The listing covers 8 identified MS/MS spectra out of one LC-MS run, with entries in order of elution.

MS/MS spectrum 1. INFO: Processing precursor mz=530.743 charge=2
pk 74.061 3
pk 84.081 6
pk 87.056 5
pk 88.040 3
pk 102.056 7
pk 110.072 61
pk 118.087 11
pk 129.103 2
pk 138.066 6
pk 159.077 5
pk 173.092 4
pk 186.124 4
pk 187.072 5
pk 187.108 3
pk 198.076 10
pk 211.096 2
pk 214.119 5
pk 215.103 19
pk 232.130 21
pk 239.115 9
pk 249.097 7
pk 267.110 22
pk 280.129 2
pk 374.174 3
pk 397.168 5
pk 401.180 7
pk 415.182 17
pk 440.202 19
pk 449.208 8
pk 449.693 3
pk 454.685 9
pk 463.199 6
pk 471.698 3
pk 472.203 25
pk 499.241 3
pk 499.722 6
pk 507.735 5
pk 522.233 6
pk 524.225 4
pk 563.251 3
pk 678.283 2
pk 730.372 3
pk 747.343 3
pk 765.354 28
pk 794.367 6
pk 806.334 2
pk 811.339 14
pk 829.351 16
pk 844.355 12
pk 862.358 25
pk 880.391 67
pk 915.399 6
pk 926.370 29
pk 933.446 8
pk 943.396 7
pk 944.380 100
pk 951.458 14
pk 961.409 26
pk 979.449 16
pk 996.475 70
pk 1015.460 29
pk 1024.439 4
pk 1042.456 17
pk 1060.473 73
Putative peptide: HEKM(ox)TGENV, probability 90%
Formula: C42H69N13O17S
Calculated mass: 1059.4655 Da
Protein's organism: Homo sapiens
Residues the ladder does not order: H1-E2, K3-E7
Peak assignments: precursor at 1060.473, imm. H at 110.072, b8-NH3 at 926.370, b7-CH4SO at 765.354, b8^2 at 472.203, b2 at 267.110, y2 at 232.130, y2-NH3 at 215.103, b7^2 at 415.182, b7 at 829.351, b7-H2O at 811.339, y1 at 118.087, a2 at 239.115, b8 at 943.396, b2-H2O at 249.097, imm. E at 102.056, b8-H2O^2 at 463.199, a8 at 915.399, imm. K-NH3 at 84.081, y7 at 794.367, precursor-NH3^2 at 522.233, imm. N at 87.056, y2-H2O at 214.119, b4-H2O at 524.225, y7-CH4SO at 730.372, imm. T at 74.061

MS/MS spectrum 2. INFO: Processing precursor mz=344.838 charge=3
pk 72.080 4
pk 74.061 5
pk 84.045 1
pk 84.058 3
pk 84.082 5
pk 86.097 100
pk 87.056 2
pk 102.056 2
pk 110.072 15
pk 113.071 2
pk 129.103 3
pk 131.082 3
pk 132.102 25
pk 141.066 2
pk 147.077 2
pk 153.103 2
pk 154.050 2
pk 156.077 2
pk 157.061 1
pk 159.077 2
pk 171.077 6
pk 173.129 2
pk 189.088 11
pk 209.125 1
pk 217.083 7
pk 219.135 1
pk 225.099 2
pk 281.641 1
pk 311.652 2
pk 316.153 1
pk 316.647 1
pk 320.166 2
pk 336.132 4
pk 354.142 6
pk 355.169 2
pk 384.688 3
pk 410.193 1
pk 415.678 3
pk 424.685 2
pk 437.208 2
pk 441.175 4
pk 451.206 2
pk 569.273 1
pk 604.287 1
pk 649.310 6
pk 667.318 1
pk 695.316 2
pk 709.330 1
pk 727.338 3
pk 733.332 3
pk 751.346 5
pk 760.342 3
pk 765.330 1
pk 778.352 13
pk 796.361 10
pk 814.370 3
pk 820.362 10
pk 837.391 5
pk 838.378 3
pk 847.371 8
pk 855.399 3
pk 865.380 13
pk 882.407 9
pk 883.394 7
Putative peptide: SEHSKGTSSI, probability 99%
Formula: C41H69N13O18
Calculated mass: 1031.4884 Da
Protein's organism: Homo sapiens
Residues the ladder does not order: S1-E2, G6-T7
Peak assignments: imm. L/I at 86.097, y1 at 132.102, imm. H at 110.072, a2 at 189.088, b8-H2O at 796.361, b9-H2O at 883.394, b2 at 217.083, b3 at 354.142, imm. K-NH3 at 84.082, imm. T at 74.061, b3-H2O at 336.132, b4 at 441.175, b7 at 727.338, GT-CO internal at 131.082, b8 at 814.370, GT internal at 159.077, b9^2 at 451.206, GT-H2O internal at 141.066, HS internal at 225.099, imm. E at 102.056, b7-H2O^2 at 355.169, y2 at 219.135, b5 at 569.273, imm. E-H2O at 84.045, b7-H2O at 709.330

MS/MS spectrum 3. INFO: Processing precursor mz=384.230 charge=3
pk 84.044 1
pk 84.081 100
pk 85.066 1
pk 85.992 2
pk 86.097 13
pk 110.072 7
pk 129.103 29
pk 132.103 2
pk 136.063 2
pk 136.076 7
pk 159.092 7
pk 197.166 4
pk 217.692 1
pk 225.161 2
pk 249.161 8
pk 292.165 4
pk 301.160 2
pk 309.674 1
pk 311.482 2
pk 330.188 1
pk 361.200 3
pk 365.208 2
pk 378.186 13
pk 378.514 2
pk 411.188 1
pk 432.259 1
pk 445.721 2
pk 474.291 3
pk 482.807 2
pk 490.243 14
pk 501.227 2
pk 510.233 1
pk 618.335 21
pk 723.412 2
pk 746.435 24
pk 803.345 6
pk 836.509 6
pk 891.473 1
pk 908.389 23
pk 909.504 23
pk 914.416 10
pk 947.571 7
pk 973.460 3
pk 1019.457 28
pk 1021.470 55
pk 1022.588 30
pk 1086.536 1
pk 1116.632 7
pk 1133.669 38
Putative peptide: KLYKKERW, probability 99%
Formula: C55H87N15O12
Calculated mass: 1149.6659 Da
Protein's organism: Homo sapiens
Residues the ladder does not order: R7-W8
Peak assignments: imm. K-NH3 at 84.081, y7 at 1022.588, y5 at 746.435, y6 at 909.504, y4 at 618.335, y3 at 490.243, imm. L/I at 86.097, imm. W at 159.092, imm. Y at 136.076, y2 at 361.200, y4-NH3^2 at 301.160, b2-NH3 at 225.161, y5-NH3^2 at 365.208, y6-H2O at 891.473, y4^2 at 309.674, imm. E-H2O at 84.044

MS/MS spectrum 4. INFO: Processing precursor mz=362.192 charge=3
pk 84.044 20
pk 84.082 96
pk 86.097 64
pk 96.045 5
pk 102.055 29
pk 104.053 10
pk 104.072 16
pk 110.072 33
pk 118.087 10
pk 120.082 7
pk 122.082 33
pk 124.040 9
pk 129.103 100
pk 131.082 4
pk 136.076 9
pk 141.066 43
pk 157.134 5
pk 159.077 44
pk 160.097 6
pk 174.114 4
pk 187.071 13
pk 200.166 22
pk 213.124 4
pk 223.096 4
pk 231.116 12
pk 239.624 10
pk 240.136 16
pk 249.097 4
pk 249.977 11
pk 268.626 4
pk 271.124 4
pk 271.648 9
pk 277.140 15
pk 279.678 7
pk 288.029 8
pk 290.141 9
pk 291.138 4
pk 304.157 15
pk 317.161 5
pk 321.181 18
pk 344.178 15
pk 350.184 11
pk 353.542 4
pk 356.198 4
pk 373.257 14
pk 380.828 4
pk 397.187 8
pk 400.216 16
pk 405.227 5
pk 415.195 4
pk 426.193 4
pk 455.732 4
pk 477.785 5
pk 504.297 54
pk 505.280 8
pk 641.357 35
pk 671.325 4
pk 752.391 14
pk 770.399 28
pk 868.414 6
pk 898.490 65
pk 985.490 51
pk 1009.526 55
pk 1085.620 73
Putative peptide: GEKEHMRVV, probability 99%
Formula: C45H77N15O14S
Calculated mass: 1083.5495 Da
Protein's organism: Homo sapiens
Residues the ladder does not order: G1-E2
Peak assignments: imm. K-NH3 at 84.082, y7 at 898.490, y8-H2O at 1009.526, y4 at 504.297, a2 at 159.077, y5 at 641.357, imm. H at 110.072, imm. E at 102.055, y6 at 770.399, imm. E-H2O at 84.044, y5^2 at 321.181, y6-H2O at 752.391, y3 at 373.257, b2 at 187.071, y1 at 118.087, imm. M at 104.053, b7 at 868.414, b5^2 at 291.138

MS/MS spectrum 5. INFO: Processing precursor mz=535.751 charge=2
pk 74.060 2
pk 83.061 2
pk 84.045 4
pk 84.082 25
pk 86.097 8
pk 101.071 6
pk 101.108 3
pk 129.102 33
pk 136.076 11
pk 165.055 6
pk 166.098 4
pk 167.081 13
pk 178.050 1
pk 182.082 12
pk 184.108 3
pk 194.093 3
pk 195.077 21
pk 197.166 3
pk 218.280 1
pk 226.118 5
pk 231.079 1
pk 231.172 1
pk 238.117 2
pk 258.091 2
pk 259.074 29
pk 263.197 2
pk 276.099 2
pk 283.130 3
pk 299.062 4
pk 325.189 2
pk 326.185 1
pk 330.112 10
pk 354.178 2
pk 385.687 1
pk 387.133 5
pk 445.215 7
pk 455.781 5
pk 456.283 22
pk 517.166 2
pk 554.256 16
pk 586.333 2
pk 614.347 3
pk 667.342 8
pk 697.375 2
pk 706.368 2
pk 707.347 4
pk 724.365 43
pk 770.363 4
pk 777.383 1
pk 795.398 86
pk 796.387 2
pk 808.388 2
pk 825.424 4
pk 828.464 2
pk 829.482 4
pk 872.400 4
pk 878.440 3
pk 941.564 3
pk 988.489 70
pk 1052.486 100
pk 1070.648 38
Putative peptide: QM(ox)AGLRDTY, probability 99%
Formula: C44H71N13O16S
Calculated mass: 1069.4862 Da
Protein's organism: Homo sapiens
Residues the ladder does not order: Q1-M2, R6-D7
Peak assignments: y7 at 795.398, y6 at 724.365, b2-NH3 at 259.074, y4 at 554.256, y1 at 182.082, imm. Y at 136.076, b3-NH3 at 330.112, imm. L/I at 86.097, y5 at 667.342, b8^2 at 445.215, a1 at 101.071, b4-NH3 at 387.133, b7-H2O at 770.363, imm. Q-NH3 at 84.045, b8-NH3 at 872.400, b8-CH4SO at 825.424, y2 at 283.130, y8-CH4SO at 878.440, b2-H2O at 258.091, imm. T at 74.060, b2 at 276.099, y7-H2O at 777.383, b7-H2O^2 at 385.687

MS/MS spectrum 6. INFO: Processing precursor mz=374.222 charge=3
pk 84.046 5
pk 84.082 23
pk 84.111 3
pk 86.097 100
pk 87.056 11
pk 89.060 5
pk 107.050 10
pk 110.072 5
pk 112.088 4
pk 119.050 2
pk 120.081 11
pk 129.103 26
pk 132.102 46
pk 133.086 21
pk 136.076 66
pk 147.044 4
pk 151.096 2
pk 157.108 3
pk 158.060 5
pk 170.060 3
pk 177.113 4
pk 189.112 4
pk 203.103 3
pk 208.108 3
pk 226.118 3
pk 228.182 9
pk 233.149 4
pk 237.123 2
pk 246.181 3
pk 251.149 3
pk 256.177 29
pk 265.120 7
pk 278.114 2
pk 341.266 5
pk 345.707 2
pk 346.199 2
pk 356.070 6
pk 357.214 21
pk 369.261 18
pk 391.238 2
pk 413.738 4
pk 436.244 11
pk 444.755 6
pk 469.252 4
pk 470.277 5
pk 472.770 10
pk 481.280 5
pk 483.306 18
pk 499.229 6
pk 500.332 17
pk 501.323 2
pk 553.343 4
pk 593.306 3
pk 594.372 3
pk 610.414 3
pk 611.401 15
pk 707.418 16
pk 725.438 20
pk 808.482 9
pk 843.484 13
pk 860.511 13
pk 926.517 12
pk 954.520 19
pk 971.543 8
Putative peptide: RVLNKNYTL, probability 99%
Formula: C50H85N15O14
Calculated mass: 1119.6400 Da
Residues the ladder does not order: R1-V2
Peak assignments: imm. L/I at 86.097, imm. Y at 136.076, y1 at 132.102, b2 at 256.177, imm. K-NH3 at 84.082, b6 at 725.438, b4 at 483.306, b3 at 369.261, b5 at 611.401, imm. N at 87.056, b7-NH3^2 at 436.244, a2 at 228.182, b8-H2O at 971.543, YT internal at 265.120, b7^2 at 444.755, a3 at 341.266, LNKN internal at 470.277, y2 at 233.149, imm. R-NH3 at 112.088, b5-NH3 at 594.372, NY internal at 278.114, YT-CO internal at 237.123

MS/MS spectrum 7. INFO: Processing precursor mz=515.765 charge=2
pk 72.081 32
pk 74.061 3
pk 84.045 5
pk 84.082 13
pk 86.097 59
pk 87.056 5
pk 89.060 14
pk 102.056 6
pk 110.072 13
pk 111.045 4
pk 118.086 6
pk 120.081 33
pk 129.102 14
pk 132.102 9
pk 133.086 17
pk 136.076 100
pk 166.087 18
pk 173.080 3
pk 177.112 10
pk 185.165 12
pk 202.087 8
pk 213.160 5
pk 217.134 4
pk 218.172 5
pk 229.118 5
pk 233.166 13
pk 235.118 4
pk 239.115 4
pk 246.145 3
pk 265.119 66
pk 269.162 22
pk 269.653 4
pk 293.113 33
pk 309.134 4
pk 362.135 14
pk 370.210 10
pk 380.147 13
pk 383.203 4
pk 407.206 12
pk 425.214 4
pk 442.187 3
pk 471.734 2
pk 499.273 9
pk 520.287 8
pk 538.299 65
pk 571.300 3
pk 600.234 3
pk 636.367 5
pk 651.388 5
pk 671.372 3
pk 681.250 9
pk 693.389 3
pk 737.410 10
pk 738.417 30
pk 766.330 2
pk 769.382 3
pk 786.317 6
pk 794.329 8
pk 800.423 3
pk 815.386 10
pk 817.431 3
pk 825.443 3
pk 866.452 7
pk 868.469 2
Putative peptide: YESLPATHI, probability 99%
Formula: C47H71N11O15
Calculated mass: 1029.5131 Da
Protein's organism: Homo sapiens
Residues the ladder does not order: Y1-E2, P5-A6
Peak assignments: imm. Y at 136.076, a2 at 265.119, y5 at 538.299, imm. L/I at 86.097, b2 at 293.113, y7 at 738.417, y2 at 269.162, b3-H2O at 362.135, imm. H at 110.072, b3 at 380.147, PATH internal at 407.206, y3 at 370.210, y1 at 132.102, y5-H2O at 520.287, imm. E at 102.056, imm. E-H2O at 84.045, y6 at 651.388, TH internal at 239.115, y5^2 at 269.653, imm. T at 74.061

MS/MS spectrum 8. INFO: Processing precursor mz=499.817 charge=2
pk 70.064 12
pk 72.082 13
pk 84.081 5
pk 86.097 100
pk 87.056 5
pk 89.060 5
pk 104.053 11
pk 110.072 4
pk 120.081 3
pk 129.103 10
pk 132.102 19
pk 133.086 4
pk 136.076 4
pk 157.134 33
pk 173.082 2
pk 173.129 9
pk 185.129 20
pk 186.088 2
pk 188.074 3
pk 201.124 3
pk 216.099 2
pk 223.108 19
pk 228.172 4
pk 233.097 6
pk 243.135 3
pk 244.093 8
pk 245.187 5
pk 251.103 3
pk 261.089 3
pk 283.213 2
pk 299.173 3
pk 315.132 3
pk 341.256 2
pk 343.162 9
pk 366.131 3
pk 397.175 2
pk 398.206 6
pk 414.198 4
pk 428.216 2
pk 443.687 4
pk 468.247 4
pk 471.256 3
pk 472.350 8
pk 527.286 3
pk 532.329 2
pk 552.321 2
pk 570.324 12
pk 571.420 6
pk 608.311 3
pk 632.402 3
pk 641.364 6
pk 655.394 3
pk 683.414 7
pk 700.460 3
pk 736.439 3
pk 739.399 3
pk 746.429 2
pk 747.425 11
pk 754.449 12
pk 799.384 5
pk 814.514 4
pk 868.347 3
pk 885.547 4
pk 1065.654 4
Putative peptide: LANEVKVLL, probability 99%
Formula: C46H83N11O13
Calculated mass: 997.6172 Da
Protein's organism: Homo sapiens
Residues the ladder does not order: K6-V7
Peak assignments: imm. L/I at 86.097, a2 at 157.134, b2 at 185.129, y1 at 132.102, imm. V at 72.082, b7 at 754.449, NEV internal at 343.162, NE internal at 244.093, y4 at 472.350, y5 at 571.420, imm. N at 87.056, imm. K-NH3 at 84.081, y2 at 245.187, VK internal at 228.172, y7 at 814.514, ANEV internal at 414.198, y8 at 885.547, b5 at 527.286, b3 at 299.173, y6 at 700.460, NEVK internal at 471.256, ANE internal at 315.132, b7-H2O at 736.439, AN internal at 186.088, NE-CO internal at 216.099, b4 at 428.216, KVL internal at 341.256

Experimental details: The biological material was derived from Homo sapiens. Sample details: extract: MHC class I immunoprecipitated peptides. Proteolytic digestion was not part of the sample preparation. Tandem mass spectra were obtained on orbitrap.